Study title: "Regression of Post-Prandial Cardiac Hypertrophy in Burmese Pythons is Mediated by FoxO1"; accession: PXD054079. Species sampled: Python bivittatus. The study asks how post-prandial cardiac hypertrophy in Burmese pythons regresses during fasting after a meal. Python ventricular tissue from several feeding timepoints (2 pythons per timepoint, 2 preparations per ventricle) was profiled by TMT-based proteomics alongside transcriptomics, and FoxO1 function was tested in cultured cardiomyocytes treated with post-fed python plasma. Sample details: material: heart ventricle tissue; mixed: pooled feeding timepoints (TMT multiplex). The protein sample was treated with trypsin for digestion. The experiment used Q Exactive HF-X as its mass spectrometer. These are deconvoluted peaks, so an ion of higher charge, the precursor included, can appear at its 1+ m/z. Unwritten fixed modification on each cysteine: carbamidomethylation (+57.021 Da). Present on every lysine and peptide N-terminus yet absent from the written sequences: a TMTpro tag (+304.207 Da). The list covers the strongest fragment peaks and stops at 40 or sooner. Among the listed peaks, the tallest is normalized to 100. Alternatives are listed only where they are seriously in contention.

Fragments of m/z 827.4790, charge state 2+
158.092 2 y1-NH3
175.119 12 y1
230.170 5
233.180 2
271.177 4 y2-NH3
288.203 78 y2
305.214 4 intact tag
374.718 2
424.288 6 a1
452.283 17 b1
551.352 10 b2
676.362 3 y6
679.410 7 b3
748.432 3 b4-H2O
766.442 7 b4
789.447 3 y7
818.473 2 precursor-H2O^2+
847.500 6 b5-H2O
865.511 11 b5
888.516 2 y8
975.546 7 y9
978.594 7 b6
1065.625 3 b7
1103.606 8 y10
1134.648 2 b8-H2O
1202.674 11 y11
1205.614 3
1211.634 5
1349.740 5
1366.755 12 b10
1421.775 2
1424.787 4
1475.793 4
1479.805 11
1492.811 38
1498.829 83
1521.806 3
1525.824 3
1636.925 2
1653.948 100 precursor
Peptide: FVQSVLSSVDLR
Est. probability: 99%
Mods: only the fixed ones | Monoisotopic mass: 1652.9422 Da | Error: +0.7 ppm | Matched intensity: 66% | Bonds covered: 9 of 11 | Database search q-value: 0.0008 | Protein: Phosphoglucomutase-like protein 5 (PGM5, A0A9F2WHC1) | Position in protein: 44-55 | Measured neutral mass: 1652.943 Da | Termini: one end was not made by the enzyme